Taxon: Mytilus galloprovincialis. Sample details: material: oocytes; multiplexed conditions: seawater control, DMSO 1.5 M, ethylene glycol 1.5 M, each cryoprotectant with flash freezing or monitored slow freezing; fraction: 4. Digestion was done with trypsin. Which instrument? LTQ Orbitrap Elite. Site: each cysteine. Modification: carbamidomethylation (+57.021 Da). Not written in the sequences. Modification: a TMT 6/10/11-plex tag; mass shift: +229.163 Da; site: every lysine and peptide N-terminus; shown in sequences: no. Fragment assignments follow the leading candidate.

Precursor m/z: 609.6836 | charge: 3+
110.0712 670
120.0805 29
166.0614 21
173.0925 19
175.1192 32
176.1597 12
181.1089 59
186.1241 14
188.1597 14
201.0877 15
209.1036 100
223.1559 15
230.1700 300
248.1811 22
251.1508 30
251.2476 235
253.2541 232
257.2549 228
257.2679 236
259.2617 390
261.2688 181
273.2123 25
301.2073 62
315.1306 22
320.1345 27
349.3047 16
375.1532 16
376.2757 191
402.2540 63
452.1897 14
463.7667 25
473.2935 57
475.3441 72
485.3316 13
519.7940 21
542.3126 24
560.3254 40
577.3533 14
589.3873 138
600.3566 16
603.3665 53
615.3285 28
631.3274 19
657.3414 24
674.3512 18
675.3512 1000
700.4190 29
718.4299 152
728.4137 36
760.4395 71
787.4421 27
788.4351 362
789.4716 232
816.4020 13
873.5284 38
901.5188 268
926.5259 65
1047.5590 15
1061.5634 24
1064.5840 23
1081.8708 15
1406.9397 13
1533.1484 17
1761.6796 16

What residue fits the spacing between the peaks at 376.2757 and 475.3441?
The residue matching the gap of 99.0684 is valine (V), residue mass 99.0684.

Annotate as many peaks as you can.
[(376.28, "y1+ +K"), (475.34, "y2+ +V"), (589.39, "y3+ +N"), (718.43, "y4+ +E"), (789.47, "y5+ +A"), (926.53, "y6+ +H"), (463.77, "y6++"), (301.21, "b1+ +A"), (402.25, "b2+ +T"), (473.29, "b3+ +A"), (560.33, "b4+ +S"), (675.35, "b5+ +D"), (788.44, "b6+ +L"), (901.52, "b7+ +L"), (519.79, "b8++ +H"), (700.42, "y4-H2O+"), (542.31, "b4-H2O+"), (657.34, "b5-H2O+"), (273.21, "a1+"), (760.44, "a6+"), (873.53, "a7+"), (173.09, "int(TA)"), (181.11, "int(HA-CO)"), (201.09, "int(AE)"), (209.10, "int(HA)"), (223.16, "int(LH-CO)"), (251.15, "int(LH)"), (315.13, "int(AEN)"), (375.15, "int(TASD)"), (452.19, "int(HAEN)"), (110.07, "H immonium"), (230.17, "intact tag")]

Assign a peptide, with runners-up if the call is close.
ATASDLLHAENVK
Chance of being right: 99%

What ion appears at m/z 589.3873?
m/z 589.3873 is labelled y3+, which refers to the last 3 residues (NVK), charge 1+.

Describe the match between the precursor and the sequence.
A theoretical m/z of 609.6841 puts the error at -0.8 ppm.

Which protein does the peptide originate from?
Radixin (MGAL_10B045626, A0A8B6GN93), residues 282 to 294.

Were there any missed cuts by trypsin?
None present.